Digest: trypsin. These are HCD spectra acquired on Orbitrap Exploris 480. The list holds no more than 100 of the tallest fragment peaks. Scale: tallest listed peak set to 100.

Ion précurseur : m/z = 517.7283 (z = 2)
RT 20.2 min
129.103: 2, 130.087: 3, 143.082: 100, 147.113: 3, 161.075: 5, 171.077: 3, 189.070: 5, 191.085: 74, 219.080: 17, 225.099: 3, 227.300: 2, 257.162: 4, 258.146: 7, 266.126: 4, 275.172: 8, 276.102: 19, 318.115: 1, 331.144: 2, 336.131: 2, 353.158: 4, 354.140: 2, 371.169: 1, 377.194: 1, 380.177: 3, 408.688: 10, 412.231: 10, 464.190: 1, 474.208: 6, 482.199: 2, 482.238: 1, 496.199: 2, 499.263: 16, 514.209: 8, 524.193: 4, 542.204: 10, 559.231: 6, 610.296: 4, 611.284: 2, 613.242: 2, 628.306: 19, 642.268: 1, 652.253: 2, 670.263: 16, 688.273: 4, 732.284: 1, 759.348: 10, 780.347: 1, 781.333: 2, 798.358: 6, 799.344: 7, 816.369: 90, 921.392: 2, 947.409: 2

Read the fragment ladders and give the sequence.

From precursor m/z 517.7283 and charge 2+, the neutral mass comes to 1033.442 Da.

The y-ion series, read from the C-terminus, with a start of 19.018 (water plus a proton):
y1 147.113: +128.095 = K
y2 275.172: +128.059 = Q
y3 412.231: +137.059 = H
y4 499.263: +87.032 = S
y5 628.306: +129.043 = E
y6 759.348: +131.042 = M
y7 816.369: +57.021 = G
y8 947.409: +131.040 = M
Delta mass, final y ion to intact peptide (MH+): 87.04 = S

b ladder, read from the N-terminal end, beginning with a proton (1.007):
b2 219.080: +218.073 = maybe A + M(+15.99), or M + S; order not shown
b3 276.102: +57.022 = G

So the match is SMGMESHQK, and its mass works out to 1033.432 Da.

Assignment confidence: 0.90
Labelled peaks:
y1	147.113
y2	275.172
y3	412.231
y4	499.263
y5	628.306
y6	759.348
y6^2+	380.177
y7	816.369
y7^2+	408.688
y8	947.409
y8^2+	474.208
b2	219.080
b3	276.102
y1-H2O	129.103
y1-NH3	130.087
y2-H2O	257.162
y2-NH3	258.146
y4-NH3	482.238
y5-H2O	610.296
y5-NH3	611.284
y6-H2O^2+	371.169
y7-H2O	798.358
y7-NH3	799.344
a2	191.085
int(MG-CO)	161.075
int(MG)	189.070
int(SH)	225.099
int(HQ)	266.126
int(GME)	318.115
int(ESH-H2O)	336.131
int(SHQ)	353.158
int(ESH)	354.140
int(ESHQ)	482.199